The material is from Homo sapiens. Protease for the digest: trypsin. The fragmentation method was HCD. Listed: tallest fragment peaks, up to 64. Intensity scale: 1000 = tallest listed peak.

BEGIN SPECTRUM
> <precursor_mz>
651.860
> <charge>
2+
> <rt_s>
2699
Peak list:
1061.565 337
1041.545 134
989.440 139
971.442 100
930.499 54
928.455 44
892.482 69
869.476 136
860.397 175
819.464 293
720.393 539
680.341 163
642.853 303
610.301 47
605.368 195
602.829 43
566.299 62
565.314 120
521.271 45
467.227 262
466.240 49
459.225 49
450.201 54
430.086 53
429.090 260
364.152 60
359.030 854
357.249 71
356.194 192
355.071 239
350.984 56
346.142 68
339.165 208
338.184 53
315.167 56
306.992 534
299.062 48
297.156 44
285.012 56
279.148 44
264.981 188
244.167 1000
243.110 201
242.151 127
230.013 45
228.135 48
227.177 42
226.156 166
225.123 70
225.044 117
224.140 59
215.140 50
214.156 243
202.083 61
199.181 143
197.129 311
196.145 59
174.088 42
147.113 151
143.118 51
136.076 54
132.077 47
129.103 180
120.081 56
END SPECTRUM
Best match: QLNQVN[+0.9840]FTLPK
ID confidence: secure
PTMs: deamidation on N6; Formula: C59H95N15O18; Theoretical neutral mass: 1301.6980 Da; Matched intensity: 60%; Source protein: Rab11 family-interacting protein 1 (RAB11FIP1, Q6WKZ4); Location: 285-295; Order not shown by the fragments: Q1-L2, F7-T8
Fragment ions: y1 +K 147.113 | y2 +P 244.167 | y3 +L 357.249 | y5 +FT 605.368 | y6 +N[+0.9840] 720.393 | y7 +V 819.464 | y9 +NQ 1061.565 | b2 +QL 242.151 | b3 +N 356.194 | y1-H2O 129.103 | y2-H2O 226.156 | y8-NH3 930.499 | b2-H2O 224.140 | b2-NH3 225.123 | b3-H2O 338.184 | b3-NH3 339.165 | b4-H2O 466.240 | b4-NH3 467.227 | b5-H2O 565.314 | b5-NH3 566.299 | b6-H2O 680.341 | b8-H2O 928.455 | b9-H2O 1041.545 | a2 214.156 | parent-H2O(2+) 642.853 | int TL-H2O 197.129 | int TL 215.140 | int LN 228.135 | int NQ 243.110 | int N[+0.9840]FT-H2O 346.142 | int N[+0.9840]FT 364.152 | immonium F 120.081